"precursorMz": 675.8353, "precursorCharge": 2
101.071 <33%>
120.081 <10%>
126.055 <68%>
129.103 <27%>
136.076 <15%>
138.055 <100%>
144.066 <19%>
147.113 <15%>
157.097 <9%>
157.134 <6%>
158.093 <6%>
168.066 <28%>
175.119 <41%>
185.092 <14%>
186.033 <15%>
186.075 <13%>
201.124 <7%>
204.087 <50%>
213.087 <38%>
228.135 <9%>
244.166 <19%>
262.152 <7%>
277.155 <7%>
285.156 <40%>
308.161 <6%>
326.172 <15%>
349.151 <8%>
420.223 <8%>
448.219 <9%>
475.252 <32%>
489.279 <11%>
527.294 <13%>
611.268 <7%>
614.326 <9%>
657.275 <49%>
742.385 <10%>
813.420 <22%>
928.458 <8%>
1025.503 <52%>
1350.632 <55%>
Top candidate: DPLPDAGASPAPSR
Est. probability: 0.99
Elemental formula: C57H91N17O21
Calculated monoisotopic mass: 1349.6575 Da
Backbone bonds with an ion: 9 of 13
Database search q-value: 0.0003
Protein: Protein phosphatase 1D (PPM1D, O15297)
Residues: 77-90
Order taken from the database: D1-P2, G7-A8, P10-P12
Ions assigned:
  175.119 y1
  262.152 y2
  527.294 y5
  614.326 y6
  742.385 y8
  813.420 y9
  928.458 y10
  1025.503 y11
  213.087 b2
  326.172 b3
  158.093 y1-NH3
  308.161 b3-H2O
  185.092 a2

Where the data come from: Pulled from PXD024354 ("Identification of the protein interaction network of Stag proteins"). Organism of origin: Homo sapiens. Proteins were subjected to digestion with trypsin. Tandem mass spectra were obtained on Q Exactive. The peak lists were processed by MaxQuant, which moves fragments of known charge to their 1+ m/z.